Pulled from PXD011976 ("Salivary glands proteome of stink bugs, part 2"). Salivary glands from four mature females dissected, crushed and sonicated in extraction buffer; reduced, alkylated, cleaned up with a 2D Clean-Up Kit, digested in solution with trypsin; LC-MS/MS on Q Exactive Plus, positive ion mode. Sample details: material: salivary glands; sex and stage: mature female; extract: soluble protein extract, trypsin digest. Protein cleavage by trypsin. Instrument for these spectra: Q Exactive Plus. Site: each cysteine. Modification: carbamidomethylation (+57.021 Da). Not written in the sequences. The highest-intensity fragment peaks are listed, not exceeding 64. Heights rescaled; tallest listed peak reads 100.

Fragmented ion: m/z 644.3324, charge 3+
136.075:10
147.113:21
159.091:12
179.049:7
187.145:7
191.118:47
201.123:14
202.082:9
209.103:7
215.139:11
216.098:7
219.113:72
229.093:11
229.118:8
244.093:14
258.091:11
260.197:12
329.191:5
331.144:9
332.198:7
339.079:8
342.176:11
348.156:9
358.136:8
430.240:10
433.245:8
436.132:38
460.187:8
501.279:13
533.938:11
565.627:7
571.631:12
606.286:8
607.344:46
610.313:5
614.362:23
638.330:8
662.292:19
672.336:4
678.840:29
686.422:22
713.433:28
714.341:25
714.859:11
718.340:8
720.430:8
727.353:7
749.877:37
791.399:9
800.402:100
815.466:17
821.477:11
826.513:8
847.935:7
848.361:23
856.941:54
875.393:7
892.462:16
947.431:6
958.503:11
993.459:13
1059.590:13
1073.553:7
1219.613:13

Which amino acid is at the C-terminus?
Residue: lysine (K).

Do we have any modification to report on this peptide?
No, there is none to report.

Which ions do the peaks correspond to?
y1: 147.113
y2: 260.197
y5: 607.344
y6: 720.430
y7: 821.477
y9: 1059.590
y10: 1219.613
y10 2+: 610.313
y11 2+: 678.840
y13 2+: 749.877
y14 2+: 800.402
y14 3+: 533.938
y15 2+: 856.941
y15 3+: 571.631
y16 2+: 892.462
b2: 219.113
b3: 332.198
b4: 433.245
b11 2+: 606.286
y14-H2O 2+: 791.399
y15-H2O 2+: 847.935
a2: 191.118
parent-H2O 3+: 638.330
int. IT-CO: 187.145
int. AH: 209.103
int. IT: 215.139
int. PSY: 348.156
immonium Y: 136.075

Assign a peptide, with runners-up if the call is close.
FAITAAHCTHTLPSYLK (0.99)